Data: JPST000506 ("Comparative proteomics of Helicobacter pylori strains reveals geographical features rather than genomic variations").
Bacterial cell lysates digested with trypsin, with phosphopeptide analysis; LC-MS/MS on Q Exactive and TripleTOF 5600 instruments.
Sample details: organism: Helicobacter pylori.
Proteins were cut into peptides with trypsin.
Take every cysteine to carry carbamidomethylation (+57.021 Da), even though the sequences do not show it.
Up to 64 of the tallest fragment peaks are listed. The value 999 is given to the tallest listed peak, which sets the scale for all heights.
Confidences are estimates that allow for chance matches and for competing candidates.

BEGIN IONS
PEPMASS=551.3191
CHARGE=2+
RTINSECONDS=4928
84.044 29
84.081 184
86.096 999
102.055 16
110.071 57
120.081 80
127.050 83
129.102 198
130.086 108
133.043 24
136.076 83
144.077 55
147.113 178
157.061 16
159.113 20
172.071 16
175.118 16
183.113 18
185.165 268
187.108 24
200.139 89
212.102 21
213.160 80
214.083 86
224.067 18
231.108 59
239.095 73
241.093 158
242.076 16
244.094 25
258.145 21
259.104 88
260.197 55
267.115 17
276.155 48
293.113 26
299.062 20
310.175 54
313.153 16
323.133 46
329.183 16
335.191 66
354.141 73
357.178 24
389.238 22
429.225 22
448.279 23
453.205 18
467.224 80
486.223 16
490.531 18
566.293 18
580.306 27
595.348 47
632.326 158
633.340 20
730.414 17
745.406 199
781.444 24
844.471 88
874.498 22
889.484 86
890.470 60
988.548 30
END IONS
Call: IVDTHIIYK, probability 95%
Formula: C52H84N12O14 | Calculated mass: 1100.6230 Da | Precursor error: +0.6 ppm | Explained intensity: 54% | Backbone bonds with an ion: 5 of 8 | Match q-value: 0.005 | Order not fixed by the main ion series: D3-H5
Fragment assignments:
immonium K-NH3	84.081
immonium L/I	86.096
immonium H	110.071
y1-H2O+	129.102
y1-NH3+	130.086
immonium Y	136.076
y1+	147.113
a2+	185.165
b2+	213.160
y2+	310.175
DTH internal	354.141
DTHI internal	467.224
b5+	566.293
y7+	889.484
y8+	988.548